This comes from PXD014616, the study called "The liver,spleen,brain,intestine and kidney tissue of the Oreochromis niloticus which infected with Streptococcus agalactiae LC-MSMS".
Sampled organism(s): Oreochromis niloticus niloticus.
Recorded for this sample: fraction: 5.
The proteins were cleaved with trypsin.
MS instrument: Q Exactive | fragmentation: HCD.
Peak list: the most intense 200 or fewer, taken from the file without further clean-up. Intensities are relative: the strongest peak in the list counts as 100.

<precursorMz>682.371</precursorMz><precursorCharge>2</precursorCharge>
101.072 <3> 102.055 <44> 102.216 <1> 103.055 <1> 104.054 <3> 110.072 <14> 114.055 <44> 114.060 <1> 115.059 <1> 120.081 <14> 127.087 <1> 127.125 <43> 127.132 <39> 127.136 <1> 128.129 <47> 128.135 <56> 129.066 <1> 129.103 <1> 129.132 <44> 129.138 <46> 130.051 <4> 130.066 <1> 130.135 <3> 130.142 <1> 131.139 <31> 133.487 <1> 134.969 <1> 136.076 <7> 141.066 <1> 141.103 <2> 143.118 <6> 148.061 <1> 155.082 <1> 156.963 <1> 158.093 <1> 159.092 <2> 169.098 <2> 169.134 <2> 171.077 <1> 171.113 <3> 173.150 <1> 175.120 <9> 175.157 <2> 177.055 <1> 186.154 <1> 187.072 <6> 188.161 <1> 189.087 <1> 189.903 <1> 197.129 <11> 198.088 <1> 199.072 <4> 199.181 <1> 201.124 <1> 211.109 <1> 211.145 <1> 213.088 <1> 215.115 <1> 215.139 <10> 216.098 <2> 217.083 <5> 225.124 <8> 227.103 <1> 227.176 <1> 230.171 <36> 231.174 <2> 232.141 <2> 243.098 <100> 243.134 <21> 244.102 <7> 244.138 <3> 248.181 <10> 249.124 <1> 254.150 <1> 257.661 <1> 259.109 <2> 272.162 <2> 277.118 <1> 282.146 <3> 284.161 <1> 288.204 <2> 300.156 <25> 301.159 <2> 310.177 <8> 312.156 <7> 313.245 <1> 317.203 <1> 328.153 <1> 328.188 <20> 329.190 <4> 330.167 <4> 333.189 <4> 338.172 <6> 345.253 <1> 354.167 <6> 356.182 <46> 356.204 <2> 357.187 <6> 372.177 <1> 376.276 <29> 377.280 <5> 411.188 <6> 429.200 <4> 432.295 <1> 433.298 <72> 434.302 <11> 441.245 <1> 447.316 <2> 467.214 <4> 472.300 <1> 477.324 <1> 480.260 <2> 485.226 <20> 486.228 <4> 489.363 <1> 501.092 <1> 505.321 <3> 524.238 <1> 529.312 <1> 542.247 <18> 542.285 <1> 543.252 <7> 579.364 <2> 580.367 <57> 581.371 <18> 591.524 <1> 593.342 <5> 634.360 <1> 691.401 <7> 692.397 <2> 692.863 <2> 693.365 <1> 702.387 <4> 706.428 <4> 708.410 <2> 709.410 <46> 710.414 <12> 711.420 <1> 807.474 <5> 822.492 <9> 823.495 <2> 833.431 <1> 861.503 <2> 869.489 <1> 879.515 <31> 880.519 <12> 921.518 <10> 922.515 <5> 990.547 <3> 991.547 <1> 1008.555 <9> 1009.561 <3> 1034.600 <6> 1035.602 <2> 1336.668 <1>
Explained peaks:
- y1+, 376.276
- y2+, 433.298
- y3+, 580.367
- y4+, 709.410
- y5+, 822.492
- y6+, 879.515
- y7+, 1008.555
- b1+, 114.055
- b2+, 243.098
- b3+, 356.182
- b4+, 485.226
- b5+, 542.247
- y4-H2O+, 691.401
- y6-H2O+, 861.503
- y7-H2O+, 990.547
- b3-H2O+, 338.172
- b4-H2O+, 467.214
- b5-H2O+, 524.238
- a3+, 328.188
- int. GL-CO, 143.118
- int. GL, 171.113
- int. EG, 187.072
- int. EL-CO, 215.139
- int. EL-H2O, 225.124
- int. EL, 243.134
- int. EF-CO, 249.124
- int. EF-H2O, 259.109
- int. EF, 277.118
- int. LEG-H2O, 282.146
- int. LEG, 300.156
- int. ELE-H2O, 354.167
- int. ELE, 372.177
- int. ELEG, 429.200
- immonium E, 102.055
- immonium F, 120.081
- whole tag, 230.171
- reporter, 127.125
- reporter, 127.132
- reporter, 127.136
- reporter, 128.129
- reporter, 128.135
- reporter, 129.132
- reporter, 129.138
- reporter, 130.135
- reporter, 130.142
- reporter, 131.139
- b1+ isotope, 115.059
- whole tag isotope, 231.174
- b2+ isotope, 244.102
- int. EL isotope, 244.138
- int. LEG isotope, 301.159
- a3+ isotope, 329.190
- b3+ isotope, 357.187
- y1+ isotope, 377.280
- y2+ isotope, 434.302
- b4+ isotope, 486.228
- b5+ isotope, 543.252
- y3+ isotope, 581.371
- y4+ isotope, 710.414
- y4+ 2nd isotope, 711.420
- y5+ isotope, 823.495
- y6+ isotope, 880.519
- y7-H2O+ isotope, 991.547
- y7+ isotope, 1009.561
Proposed sequence: (ac)-AELEGLEFGK(tmt)
How sure: secure
Runners-up: none close
Mods: acetylation on the N-terminus and a TMT 6/10/11-plex tag on K10 | Chemical formula: C59[13C]4H99N12[15N]O20 | Matched intensity: 83% | Bonds covered: 9 of 9 | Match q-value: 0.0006 | Protein match: Myosin IG (MYO1G, A0A669DJN1) | Protein positions: 2-11